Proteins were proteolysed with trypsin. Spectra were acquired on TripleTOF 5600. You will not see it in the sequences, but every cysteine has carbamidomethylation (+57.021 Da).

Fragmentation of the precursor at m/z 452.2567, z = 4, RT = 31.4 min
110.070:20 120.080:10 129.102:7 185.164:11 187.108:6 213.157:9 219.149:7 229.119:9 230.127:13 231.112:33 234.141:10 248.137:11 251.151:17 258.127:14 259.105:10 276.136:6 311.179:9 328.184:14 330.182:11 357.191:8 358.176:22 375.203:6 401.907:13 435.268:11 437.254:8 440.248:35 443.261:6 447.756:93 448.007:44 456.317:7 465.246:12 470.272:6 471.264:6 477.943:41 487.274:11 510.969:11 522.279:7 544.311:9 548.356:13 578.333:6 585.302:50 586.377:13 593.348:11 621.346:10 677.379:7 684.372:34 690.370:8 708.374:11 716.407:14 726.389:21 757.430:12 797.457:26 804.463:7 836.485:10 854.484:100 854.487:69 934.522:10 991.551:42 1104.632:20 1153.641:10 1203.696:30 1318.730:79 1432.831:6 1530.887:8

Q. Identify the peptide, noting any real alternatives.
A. QFVIDVLHPGRPNVSK, 0.99

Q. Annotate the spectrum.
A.
854.484 y8
447.756 precursor-H2O^4
1318.730 y12
585.302 b5-H2O
448.007 precursor-NH3^4
991.551 y9
477.943 y13^3
440.248 y12^3
684.372 b6-H2O
1203.696 y11
797.457 b7-H2O
358.176 b3-NH3
110.070 Imm-H
1104.632 y10
251.151 int(LH)
258.127 b2-H2O
716.407 y13^2
401.907 y11^3
465.246 int(DVLH)
757.430 y7
510.969 y14^3
593.348 y11-H2O^2
487.274 y9-H2O^2
248.137 a2
934.522 b8-H2O
234.141 y2
259.105 b2-NH3
120.080 Imm-F
621.346 int(PGRPNV)
836.485 y8-H2O
544.311 y5
229.119 int(ID)
357.191 b3-H2O
1530.887 y14
129.102 y1-H2O
522.279 int(PGRPN)
471.264 b4-NH3
470.272 b4-H2O
276.136 b2
187.108 int(VS)
375.203 b3

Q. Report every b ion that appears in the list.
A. b2 and b3.

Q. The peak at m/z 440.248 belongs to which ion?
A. Ion y12^3 is the peak at m/z 440.248: the last 12 residues (DVLHPGRPNVSK), charge 3+.